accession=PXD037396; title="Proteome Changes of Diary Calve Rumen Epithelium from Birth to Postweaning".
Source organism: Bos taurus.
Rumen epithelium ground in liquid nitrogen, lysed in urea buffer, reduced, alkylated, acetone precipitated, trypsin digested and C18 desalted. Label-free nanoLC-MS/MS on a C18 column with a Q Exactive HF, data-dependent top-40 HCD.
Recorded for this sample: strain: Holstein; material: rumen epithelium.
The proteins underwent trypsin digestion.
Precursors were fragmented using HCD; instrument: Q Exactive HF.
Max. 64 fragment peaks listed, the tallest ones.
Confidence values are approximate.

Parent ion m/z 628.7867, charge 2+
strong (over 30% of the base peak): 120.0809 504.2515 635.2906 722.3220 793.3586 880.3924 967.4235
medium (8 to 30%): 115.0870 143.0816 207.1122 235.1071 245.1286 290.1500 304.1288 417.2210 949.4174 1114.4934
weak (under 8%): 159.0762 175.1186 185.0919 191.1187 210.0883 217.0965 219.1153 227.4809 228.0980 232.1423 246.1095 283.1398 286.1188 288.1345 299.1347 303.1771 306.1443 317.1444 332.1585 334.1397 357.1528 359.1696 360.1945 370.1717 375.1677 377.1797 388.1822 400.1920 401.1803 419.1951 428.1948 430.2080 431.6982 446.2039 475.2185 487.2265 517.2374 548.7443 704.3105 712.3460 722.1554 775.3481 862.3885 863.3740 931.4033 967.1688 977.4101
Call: AAFSSASMSGGAGR
ID confidence: 0.99
Competing matches: nothing close
Calculated mass: 1255.5615 Da
Intensity explained: 87%
Protein: KRT4 protein (KRT4, A4IFP2)
Species: Bos taurus
Residues whose order the peaks leave open: none
Assigned peaks:
mz,ion
175.1186,y1
232.1423,y2
303.1771,y3
360.1945,y4
417.2210,y5
504.2515,y6
635.2906,y7
722.3220,y8
793.3586,y9
880.3924,y10
967.4235,y11
1114.4934,y12
143.0816,b2
290.1500,b3
377.1797,b4
400.1920,y5-NH3
487.2265,y6-NH3
704.3105,y8-H2O
775.3481,y9-H2O
388.1822,y9-H2O^2
862.3885,y10-H2O
863.3740,y10-NH3
431.6982,y10-H2O^2
949.4174,y11-H2O
548.7443,y12-H2O^2
359.1696,b4-H2O
446.2039,b5-H2O
517.2374,b6-H2O
115.0870,a2
159.0762,int SA
207.1122,int FS-CO
217.0965,int FS-H2O
228.0980,int SSA-H2O
235.1071,int FS
246.1095,int SSA
288.1345,int AFS-H2O
306.1443,int AFS
120.0809,imm(F)